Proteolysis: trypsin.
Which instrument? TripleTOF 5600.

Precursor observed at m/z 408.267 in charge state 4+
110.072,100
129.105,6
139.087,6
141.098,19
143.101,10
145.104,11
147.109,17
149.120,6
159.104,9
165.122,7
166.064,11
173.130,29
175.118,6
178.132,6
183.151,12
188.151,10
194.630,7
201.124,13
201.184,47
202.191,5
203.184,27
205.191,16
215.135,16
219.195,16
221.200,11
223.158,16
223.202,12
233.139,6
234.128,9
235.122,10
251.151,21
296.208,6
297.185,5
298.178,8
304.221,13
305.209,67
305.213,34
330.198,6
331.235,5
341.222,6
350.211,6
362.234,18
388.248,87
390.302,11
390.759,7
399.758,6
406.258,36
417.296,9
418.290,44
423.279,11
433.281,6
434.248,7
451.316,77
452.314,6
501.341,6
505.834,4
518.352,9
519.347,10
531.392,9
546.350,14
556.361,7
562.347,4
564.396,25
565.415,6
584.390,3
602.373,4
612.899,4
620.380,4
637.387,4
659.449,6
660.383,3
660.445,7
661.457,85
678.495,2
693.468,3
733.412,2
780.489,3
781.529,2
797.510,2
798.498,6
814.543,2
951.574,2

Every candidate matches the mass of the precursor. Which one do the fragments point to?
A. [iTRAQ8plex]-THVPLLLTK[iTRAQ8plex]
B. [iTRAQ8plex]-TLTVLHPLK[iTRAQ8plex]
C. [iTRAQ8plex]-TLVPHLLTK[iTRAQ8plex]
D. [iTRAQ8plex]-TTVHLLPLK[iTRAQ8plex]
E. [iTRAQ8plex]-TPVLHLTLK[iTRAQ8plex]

Answer: B

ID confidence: 0.99
Fragment matches:
imm H 110.072
y_3+ 661.457
y_1+ 451.316
intact tag 305.209
b_1+ 406.258
y_2+ 564.396
b_2+ 519.347
y_7++ 556.361
y_4++ 399.758
b_2-H2O+ 501.341
y_4+ 798.498
y_3++ 331.235
b_3-H2O+ 602.373
y_6++ 505.834
y_8++ 612.899
b_3+ 620.380
b_5-H2O+ 814.543
b_6-H2O+ 951.574